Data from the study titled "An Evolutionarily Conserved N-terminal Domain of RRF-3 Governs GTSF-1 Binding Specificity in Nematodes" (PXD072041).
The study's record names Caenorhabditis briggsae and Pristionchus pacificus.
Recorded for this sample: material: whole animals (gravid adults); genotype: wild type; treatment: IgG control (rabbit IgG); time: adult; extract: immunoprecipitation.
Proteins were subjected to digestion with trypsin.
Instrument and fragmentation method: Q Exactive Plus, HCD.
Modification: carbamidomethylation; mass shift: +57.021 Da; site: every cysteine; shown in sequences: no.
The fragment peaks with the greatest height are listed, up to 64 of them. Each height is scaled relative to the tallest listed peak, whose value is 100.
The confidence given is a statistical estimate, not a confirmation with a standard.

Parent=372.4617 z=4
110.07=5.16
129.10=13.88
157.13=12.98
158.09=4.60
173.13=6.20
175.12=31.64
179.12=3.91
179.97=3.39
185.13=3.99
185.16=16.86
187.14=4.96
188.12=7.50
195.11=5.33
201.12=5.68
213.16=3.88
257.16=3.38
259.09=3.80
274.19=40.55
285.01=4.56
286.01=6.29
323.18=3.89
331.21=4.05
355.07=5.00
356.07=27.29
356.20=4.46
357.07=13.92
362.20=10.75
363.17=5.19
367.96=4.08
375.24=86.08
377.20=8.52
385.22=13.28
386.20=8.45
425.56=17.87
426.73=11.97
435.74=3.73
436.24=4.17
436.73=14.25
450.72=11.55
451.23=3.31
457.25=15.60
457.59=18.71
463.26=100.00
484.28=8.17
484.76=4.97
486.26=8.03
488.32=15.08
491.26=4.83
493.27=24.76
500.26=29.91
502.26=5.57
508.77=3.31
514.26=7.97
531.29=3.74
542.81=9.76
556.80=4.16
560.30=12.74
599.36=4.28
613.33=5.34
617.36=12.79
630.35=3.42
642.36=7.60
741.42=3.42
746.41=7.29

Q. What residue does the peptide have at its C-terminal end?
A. Arginine (R).

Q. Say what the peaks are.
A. 175.12: y1; 274.19: y2; 375.24: y3; 188.12: y3 2+; 488.32: y4; 617.36: y5; 746.41: y6; 425.56: y10 3+; 463.26: y11 3+; 213.16: b2; 613.33: b5; 741.42: b6; 435.74: b7 2+; 500.26: b8 2+; 556.80: b9 2+; 158.09: y1-NH3; 257.16: y2-NH3; 179.12: y3-H2O 2+; 599.36: y5-H2O; 493.27: y8-H2O 2+; 426.73: b7-H2O 2+; 491.26: b8-H2O 2+; 185.16: a2; 367.96: parent-H2O 4+; 173.13: internal-TV-CO; 201.12: internal-TV; 259.09: internal-EE; 385.22: internal-IRD; 514.26: internal-IRDE

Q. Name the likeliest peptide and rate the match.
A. VIRDEKEEITVR
Probability correct: 99%

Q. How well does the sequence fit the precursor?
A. The expected m/z is 372.4611, making the error +1.7 ppm.

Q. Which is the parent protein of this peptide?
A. Vit-6 (WBGene00278499, A0A2A6BXK3, Pristionchus pacificus), residues 585 to 596.